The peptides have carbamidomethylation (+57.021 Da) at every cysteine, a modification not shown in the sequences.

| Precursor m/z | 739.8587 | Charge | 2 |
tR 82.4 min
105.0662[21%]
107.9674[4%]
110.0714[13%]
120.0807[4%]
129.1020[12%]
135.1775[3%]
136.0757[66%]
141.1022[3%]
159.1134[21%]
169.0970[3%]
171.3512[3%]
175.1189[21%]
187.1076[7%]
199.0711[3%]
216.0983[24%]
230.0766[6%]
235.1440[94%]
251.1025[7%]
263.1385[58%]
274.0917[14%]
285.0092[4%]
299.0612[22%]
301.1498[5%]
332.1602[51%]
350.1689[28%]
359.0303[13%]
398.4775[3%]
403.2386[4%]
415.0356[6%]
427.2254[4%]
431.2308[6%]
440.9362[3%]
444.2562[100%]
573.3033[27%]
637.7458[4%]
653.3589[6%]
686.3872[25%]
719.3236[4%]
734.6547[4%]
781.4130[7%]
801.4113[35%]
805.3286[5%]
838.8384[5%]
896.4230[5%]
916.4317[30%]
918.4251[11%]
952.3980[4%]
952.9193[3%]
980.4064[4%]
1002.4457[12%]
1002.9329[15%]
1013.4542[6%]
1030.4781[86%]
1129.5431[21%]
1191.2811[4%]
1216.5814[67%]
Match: VYSVNDDLEPATR (near certain)
Modifications: none
Molecular formula: C63H99N17O24
Error: -1.4 ppm
Explained intensity: 76%
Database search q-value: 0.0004
Protein match: Expressed sequence AI182371 (AI182371, A2AS37)
Position in protein: 153-165
Species: Mus musculus
Precursor neutral mass: 1477.703 Da
Residues the ladder does not order: V1-Y2, P10-T12
Peak identities: immonium Y at 136.0757 | int PA-CO at 141.1022 | int SV-CO at 159.1134 | int PA at 169.0970 | y1 at 175.1189 | int SV at 187.1076 | int ND at 230.0766 | a2 at 235.1440 | int YS at 251.1025 | b2 at 263.1385 | int SVN at 301.1498 | b3-H2O at 332.1602 | b3 at 350.1689 | y4-NH3 at 427.2254 | b4-H2O at 431.2308 | y4 at 444.2562 | y5 at 573.3033 | y6 at 686.3872 | y7 at 801.4113 | y8 at 916.4317 | y9-NH3 at 1013.4542 | y9 at 1030.4781 | y10 at 1129.5431 | y11 at 1216.5814

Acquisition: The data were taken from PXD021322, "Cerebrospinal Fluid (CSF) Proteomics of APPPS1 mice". The sample material stems from Mus musculus. Recorded for this sample: material: cerebrospinal fluid; time: adult. The protease used was trypsin. Spectra were recorded on Q Exactive using HCD fragmentation.